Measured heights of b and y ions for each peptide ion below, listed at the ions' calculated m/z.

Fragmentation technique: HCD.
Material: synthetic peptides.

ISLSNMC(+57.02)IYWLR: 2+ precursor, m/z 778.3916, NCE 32
175.12=28 <y1>
201.12=43 <b2>
288.20=22 <y2>
314.21=2 <b3>
401.24=3 <b4>
455.73=1 <y6^2+>
474.28=43 <y3>
521.25=1 <y7^2+>
621.79=1 <y9^2+>
637.35=79 <y4>
646.32=3 <b6>
678.33=1 <y10^2+>
750.43=38 <y5>
806.35=2 <b7>
910.46=98 <y6>
1041.50=44 <y7>
1155.54=54 <y8>
1242.58=100 <y9>
1355.66=25 <y10>
1442.69=29 <y11>

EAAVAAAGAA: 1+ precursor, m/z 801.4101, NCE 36
161.09=5 <y2>
201.09=36 <b2>
218.11=6 <y3>
272.12=100 <b3>
289.15=5 <y4>
360.19=2 <y5>
371.19=23 <b4>
431.22=1 <y6>
442.23=21 <b5>
513.27=11 <b6>
584.30=1 <b7>
641.33=2 <b8>

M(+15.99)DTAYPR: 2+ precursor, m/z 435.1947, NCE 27
175.12=14 <y1>
253.64=1 <y4^2+>
263.07=77 <b2>
272.17=91 <y2>
304.16=2 <y5^2+>
364.12=15 <b3>
435.24=73 <y3>
506.27=100 <y4>
598.22=2 <b5>
607.32=95 <y5>
722.35=43 <y6>